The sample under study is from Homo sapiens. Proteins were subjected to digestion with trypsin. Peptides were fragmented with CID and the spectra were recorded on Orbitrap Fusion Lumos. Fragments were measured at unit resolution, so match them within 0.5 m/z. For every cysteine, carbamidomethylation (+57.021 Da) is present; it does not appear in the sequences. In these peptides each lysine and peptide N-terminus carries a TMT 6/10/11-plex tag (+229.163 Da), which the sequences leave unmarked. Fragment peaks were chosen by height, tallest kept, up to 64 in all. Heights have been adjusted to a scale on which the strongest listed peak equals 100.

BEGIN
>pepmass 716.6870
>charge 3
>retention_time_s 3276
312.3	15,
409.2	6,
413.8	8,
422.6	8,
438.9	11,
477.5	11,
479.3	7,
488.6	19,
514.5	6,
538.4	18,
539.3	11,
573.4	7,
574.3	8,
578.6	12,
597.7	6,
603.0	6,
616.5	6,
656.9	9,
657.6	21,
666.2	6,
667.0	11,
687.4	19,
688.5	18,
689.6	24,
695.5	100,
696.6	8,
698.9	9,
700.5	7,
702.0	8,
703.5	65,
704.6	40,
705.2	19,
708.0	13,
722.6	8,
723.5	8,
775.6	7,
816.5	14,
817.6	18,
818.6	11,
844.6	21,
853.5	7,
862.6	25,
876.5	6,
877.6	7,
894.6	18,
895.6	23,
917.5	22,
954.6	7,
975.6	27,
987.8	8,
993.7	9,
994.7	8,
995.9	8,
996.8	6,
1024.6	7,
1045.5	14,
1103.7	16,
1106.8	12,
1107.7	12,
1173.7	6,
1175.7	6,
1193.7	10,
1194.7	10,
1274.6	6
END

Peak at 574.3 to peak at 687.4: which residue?
For a gap of 113.1, the match is leucine or isoleucine (L/I), with residue mass 113.1.

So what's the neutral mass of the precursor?
A neutral mass of 2147.039 Da follows from (m/z − 1.00728) × 3.

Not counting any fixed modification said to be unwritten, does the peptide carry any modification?
Yes, it bears oxidation on M13.

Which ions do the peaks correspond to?
y2 +HR = 312.3 | y4 +M(ox)D = 574.3 | y5 +L = 687.4 | y6 +E = 816.5 | y7 +T = 917.5 | y8 +Q = 1045.5 | y9 +Q = 1173.7 | y15++ = 895.6 | b3 +ETL = 573.4 | b5 +DS = 775.6 | b6 +S = 862.6 | b7 +L = 975.6 | b8 +Q = 1103.7 | b9++ +Q = 616.5 | b10++ +T = 667.0 | b15++ = 987.8 | y8-H2O++ = 514.5 | y9-H2O++ = 578.6

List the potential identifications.
- ETLDSSLQQTELM(ox)DHR (confidence 0.99)

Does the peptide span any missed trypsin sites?
Count: 0.

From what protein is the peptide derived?
CASP8-associated protein 2 (CASP8AP2, Q9UKL3), residues 810 to 825.

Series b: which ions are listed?
b3, b5, b6, b7, b8, b9, b10 and b15.